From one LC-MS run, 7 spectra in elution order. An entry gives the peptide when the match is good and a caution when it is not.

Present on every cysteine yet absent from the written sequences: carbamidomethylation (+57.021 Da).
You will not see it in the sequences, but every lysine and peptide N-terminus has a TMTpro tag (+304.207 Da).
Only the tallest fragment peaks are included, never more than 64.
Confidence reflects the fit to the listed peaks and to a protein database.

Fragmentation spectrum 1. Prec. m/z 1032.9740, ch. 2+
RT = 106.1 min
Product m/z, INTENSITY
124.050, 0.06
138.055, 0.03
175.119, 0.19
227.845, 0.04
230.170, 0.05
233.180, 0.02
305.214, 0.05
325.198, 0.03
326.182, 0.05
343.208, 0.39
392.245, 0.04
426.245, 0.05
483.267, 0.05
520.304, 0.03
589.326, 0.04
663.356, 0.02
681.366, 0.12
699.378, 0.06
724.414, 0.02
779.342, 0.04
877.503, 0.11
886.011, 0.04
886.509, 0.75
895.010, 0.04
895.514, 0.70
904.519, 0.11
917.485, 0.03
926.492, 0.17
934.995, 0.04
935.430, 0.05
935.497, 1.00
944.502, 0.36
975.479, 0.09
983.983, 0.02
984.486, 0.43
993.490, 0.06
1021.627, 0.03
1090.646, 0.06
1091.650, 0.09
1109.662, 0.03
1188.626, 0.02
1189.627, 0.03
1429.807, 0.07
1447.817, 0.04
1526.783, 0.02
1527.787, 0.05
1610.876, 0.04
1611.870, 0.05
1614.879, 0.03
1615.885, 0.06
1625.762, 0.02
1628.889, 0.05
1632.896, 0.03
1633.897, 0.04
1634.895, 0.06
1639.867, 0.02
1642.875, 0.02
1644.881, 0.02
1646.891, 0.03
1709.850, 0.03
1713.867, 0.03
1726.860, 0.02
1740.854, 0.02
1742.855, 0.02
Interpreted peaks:
175.12 y1
343.21 y3
779.34 y7
392.25 b1
520.30 b2
325.20 y3-18
326.18 y3-17
426.25 y4-98
483.27 y5-98
681.37 y7-98
589.33 b3-98
1021.63 b4-98
1188.63 b5-98
983.98 prec-98(2+)
305.21 tag ion
1189.63 b5-98 13C
Plausible peptides:
1. SQS[Phospho]KS[Phospho]PTGT[Phospho]PAR (prob. 0.99)
Calculated monoisotopic mass: 2063.9340 Da; Explained intensity: 19%; Protein match: Transformer-2 protein homolog alpha (TRA2A, Q13595)

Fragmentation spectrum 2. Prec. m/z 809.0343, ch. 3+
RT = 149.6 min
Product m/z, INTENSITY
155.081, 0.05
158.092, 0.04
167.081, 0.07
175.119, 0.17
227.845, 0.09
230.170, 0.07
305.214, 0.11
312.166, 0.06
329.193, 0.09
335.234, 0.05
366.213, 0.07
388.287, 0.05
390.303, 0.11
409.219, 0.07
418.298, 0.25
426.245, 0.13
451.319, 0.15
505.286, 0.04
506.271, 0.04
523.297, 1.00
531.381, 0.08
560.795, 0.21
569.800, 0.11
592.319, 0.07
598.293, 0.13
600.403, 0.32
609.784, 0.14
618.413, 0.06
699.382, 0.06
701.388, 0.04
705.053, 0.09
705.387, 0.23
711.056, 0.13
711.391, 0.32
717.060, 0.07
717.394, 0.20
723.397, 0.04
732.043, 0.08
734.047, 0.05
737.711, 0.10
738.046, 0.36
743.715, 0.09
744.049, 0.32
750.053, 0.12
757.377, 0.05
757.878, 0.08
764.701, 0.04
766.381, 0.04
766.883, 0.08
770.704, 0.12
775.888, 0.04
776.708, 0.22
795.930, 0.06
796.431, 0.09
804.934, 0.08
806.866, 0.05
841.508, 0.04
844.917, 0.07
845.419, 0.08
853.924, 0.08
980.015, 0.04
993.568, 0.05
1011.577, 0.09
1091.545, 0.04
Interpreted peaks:
175.12 y1
329.19 y3
426.25 y4
523.30 y5
609.78 y11(2+)
418.30 b1
531.38 b2
618.41 b3
158.09 y1-17
312.17 y3-17
409.22 y4-17
506.27 y5-17
592.32 y6-98
560.80 y11-98(2+)
600.40 b3-18
841.51 b6-98
390.30 a1
305.21 tag ion
Plausible peptides:
1. IISPGS[Phospho]ST[Phospho]PSSTRS[Phospho]PPPGR (prob. 0.40)
2. IIS[Phospho]PGSST[Phospho]PSSTRS[Phospho]PPPGR (prob. 0.20)
3. IISPGSS[Phospho]T[Phospho]PSSTRS[Phospho]PPPGR (prob. 0.15)
4. IISPGS[Phospho]S[Phospho]TPSSTRS[Phospho]PPPGR (prob. 0.10)
The fragments leave the site open.
Protein match: Regulation of nuclear pre-mRNA domain-containing protein 2 (RPRD2, Q5VT52)

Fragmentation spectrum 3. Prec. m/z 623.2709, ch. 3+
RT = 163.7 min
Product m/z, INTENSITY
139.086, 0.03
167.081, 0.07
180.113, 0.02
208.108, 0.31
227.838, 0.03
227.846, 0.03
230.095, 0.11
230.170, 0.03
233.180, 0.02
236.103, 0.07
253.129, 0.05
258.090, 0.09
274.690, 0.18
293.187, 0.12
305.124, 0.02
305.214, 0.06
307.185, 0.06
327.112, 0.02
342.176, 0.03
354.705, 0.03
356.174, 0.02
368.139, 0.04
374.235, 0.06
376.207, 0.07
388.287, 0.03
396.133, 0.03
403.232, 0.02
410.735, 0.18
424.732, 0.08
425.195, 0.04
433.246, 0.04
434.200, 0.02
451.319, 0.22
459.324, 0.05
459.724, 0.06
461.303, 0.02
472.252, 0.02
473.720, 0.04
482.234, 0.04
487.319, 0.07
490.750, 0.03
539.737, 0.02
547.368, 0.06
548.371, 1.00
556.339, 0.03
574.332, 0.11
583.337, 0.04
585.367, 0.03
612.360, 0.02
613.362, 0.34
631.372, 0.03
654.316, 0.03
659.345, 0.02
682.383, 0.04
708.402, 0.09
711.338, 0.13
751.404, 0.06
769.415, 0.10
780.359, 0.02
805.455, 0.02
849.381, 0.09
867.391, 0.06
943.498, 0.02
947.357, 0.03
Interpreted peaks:
451.32 y1
548.37 y2
274.69 y2(2+)
708.40 y3
354.71 y3(2+)
805.46 y4
403.23 y4(2+)
487.32 b2-98
654.32 b3-98
711.34 b4-98
305.21 tag ion
Plausible peptides:
1. S[Phospho]LS[Phospho]GSS[Phospho]PCPK (prob. 0.70)
2. S[Phospho]LSGS[Phospho]S[Phospho]PCPK (prob. 0.15)
3. S[Phospho]LS[Phospho]GS[Phospho]SPCPK (prob. 0.15)
The fragments leave the site open.
Protein match: Serine/arginine repetitive matrix protein 2 (SRRM2, Q9UQ35)

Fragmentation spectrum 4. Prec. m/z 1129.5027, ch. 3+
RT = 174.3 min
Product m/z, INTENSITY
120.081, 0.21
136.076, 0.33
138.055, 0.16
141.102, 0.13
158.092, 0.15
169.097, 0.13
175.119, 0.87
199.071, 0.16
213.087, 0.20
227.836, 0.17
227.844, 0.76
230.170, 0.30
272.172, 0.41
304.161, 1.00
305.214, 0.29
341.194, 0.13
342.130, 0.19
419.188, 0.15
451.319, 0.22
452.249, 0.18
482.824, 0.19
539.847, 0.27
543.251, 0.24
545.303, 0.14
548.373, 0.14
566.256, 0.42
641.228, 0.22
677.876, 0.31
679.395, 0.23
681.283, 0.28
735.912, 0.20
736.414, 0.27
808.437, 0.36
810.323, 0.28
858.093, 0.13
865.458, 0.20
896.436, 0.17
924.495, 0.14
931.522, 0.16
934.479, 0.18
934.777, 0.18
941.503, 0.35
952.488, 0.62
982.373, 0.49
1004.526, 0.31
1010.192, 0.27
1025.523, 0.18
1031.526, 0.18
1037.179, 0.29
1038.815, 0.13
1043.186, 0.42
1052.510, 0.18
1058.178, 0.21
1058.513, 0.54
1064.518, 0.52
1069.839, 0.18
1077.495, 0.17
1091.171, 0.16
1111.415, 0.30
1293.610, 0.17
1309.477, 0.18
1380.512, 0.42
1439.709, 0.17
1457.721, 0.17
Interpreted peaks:
175.12 y1
304.16 y2
545.30 y4
941.50 y8
452.25 b1
931.52 b6
158.09 y1-17
1457.72 y14-98
677.88 b10-98(2+)
305.21 tag ion
Plausible peptides:
1. M[Oxidation]APTPIPTRS[Phospho]PS[Phospho]DSSTAST[Phospho]PVAEQIER (prob. 0.25)
2. M[Oxidation]APTPIPTRS[Phospho]PS[Phospho]DSSTAS[Phospho]TPVAEQIER (prob. 0.10)
3. M[Oxidation]APTPIPTRS[Phospho]PS[Phospho]DSS[Phospho]TASTPVAEQIER (prob. 0.10)
4. M[Oxidation]APTPIPTRS[Phospho]PS[Phospho]DSST[Phospho]ASTPVAEQIER (prob. 0.05)
5. other (prob. 0.50)
The fragments leave the site open.

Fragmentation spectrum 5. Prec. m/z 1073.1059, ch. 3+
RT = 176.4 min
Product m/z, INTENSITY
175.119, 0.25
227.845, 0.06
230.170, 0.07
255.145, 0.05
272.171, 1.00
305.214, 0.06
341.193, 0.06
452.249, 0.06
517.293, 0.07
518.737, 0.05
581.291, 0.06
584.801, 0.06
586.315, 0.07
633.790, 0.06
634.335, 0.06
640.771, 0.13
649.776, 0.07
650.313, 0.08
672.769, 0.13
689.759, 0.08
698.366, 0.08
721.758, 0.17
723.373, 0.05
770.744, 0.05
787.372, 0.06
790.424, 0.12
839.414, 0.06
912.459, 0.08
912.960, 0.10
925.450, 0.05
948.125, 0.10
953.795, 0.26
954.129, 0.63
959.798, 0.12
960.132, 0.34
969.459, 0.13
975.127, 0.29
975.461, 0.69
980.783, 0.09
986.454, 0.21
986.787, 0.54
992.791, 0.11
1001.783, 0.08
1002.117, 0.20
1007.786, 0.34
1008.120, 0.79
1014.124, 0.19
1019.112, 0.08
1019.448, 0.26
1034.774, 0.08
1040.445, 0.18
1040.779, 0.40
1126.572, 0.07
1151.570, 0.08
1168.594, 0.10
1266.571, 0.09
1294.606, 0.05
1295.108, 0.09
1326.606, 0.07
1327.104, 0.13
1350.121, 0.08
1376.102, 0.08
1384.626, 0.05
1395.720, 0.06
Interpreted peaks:
175.12 y1
272.17 y2
1266.57 y11
633.79 y11(2+)
839.41 y16(2+)
452.25 b1
581.29 b2
770.74 b9(2+)
255.15 y2-17
341.19 y3-98
698.37 y6-98
1168.59 y11-98
584.80 y11-98(2+)
634.34 y12-98(2+)
1395.72 y14-98
790.42 y16-98(2+)
912.46 y18-98(2+)
517.29 b2-64
650.31 b3-98
787.37 b4-98
721.76 b9-98(2+)
1040.45 prec-98(3+)
305.21 tag ion
912.96 y18-98(2+) 13C
1040.78 prec-98(3+) 13C
Plausible peptides:
1. M[Oxidation]ES[Phospho]HS[Phospho]EDEDLAGAVGGLGWNSRS[Phospho]PR (prob. 0.95)
Calculated monoisotopic mass: 3216.2946 Da; Explained intensity: 33%; Protein match: Protein HEXIM2 (HEXIM2, Q96MH2)

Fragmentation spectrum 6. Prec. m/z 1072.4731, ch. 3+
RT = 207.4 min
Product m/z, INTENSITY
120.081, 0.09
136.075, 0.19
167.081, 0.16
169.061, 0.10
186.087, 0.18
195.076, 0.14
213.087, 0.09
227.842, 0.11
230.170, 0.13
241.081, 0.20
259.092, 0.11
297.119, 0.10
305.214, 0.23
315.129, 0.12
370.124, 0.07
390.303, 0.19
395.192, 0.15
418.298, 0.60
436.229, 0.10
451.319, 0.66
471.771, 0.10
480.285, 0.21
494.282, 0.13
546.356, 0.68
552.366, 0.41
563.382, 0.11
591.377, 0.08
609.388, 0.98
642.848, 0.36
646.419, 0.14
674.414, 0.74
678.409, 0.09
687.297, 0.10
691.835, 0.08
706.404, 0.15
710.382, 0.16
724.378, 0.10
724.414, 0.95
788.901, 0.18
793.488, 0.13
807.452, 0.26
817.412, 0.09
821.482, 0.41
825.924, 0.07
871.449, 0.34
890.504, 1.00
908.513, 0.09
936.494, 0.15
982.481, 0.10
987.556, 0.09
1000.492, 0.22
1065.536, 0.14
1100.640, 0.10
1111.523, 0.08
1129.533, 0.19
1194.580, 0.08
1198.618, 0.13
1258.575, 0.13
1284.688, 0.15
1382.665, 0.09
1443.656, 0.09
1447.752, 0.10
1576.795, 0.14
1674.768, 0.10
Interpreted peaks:
451.32 y1
552.37 y2
609.39 y3
724.41 y4
871.45 y5
436.23 y5(2+)
1000.49 y6
1129.53 y7
1258.58 y8
1443.66 y10
418.30 b1
546.36 b2
674.41 b3
821.48 b4
1198.62 b7
591.38 y3-18
706.40 y4-18
807.45 y5-64
936.49 y6-64
982.48 y6-18
1065.54 y7-64
1111.52 y7-18
1194.58 y8-64
890.50 b5-98
987.56 b6-98
1100.64 b7-98
1382.67 b9-98
1674.77 b11-98
390.30 a1
646.42 a3
793.49 a4
186.09 internal-GQ
241.08 internal-EE-18
259.09 internal-EE
297.12 internal-EGQ-18
315.13 internal-EGQ
120.08 imm. F
136.08 imm. Y
305.21 tag ion
Plausible peptides:
1. LQQFS[Phospho]PLS[Phospho]DYEGQEEEM[Oxidation]N[Deamidated]GTK (prob. 0.90)
Calculated monoisotopic mass: 3214.3952 Da; Explained intensity: 77%; Protein match: Protein TASOR (TASOR, Q9UK61)

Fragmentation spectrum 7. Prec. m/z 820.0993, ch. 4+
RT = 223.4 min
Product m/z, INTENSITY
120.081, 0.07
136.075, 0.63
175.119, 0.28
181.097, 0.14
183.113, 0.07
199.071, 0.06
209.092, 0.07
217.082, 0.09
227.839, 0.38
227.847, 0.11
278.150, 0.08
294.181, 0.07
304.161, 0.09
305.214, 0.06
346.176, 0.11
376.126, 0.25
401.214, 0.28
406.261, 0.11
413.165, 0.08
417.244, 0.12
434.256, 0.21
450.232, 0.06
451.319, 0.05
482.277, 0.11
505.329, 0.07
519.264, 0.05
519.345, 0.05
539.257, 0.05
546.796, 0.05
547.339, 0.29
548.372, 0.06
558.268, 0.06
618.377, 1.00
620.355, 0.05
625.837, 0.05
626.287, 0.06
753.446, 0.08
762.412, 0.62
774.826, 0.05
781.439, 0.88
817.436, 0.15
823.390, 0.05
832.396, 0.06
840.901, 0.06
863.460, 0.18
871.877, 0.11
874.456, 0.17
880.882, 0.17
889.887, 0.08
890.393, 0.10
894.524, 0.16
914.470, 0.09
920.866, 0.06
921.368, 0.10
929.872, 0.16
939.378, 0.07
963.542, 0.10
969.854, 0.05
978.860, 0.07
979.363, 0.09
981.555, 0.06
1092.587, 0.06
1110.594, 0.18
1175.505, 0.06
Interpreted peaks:
175.12 y1
304.16 y2
401.21 y3
434.26 b1
547.34 b2
618.38 b3
781.44 b4
894.52 b5
981.56 b6
1110.59 b7
978.86 y16-98(2+)
963.54 b6-18
1092.59 b7-18
406.26 a1
519.35 a2
753.45 a4
199.07 internal-SE-18
217.08 internal-SE
136.08 imm. Y
305.21 tag ion
979.36 y16-98(2+) 13C
Plausible peptides:
1. ELAYLSELPPTPLHVS[Phospho]EDS[Phospho]S[Phospho]S[Phospho]PER (prob. 0.35)
2. ELAYLSELPPT[Phospho]PLHVS[Phospho]EDS[Phospho]SS[Phospho]PER (prob. 0.15)
3. ELAYLSELPPT[Phospho]PLHVS[Phospho]EDSS[Phospho]S[Phospho]PER (prob. 0.15)
4. ELAYLSELPPT[Phospho]PLHVSEDS[Phospho]S[Phospho]S[Phospho]PER (prob. 0.10)
5. other (prob. 0.25)
The fragments leave the site open.

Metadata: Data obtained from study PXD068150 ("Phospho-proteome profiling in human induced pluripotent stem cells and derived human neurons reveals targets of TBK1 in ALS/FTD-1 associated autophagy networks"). Organism(s): Homo sapiens. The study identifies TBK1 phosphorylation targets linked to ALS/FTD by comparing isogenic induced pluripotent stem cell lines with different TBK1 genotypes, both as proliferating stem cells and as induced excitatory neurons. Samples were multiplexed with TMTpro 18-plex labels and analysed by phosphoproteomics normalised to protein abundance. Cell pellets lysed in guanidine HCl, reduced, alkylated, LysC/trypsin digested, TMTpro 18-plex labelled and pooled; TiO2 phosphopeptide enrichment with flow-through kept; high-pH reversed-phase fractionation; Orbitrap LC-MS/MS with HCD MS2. Sample conditions: method: TMTpro 18-plex, Orbitrap HCD MS2. Digest: trypsin. Tandem mass spectra were obtained by HCD.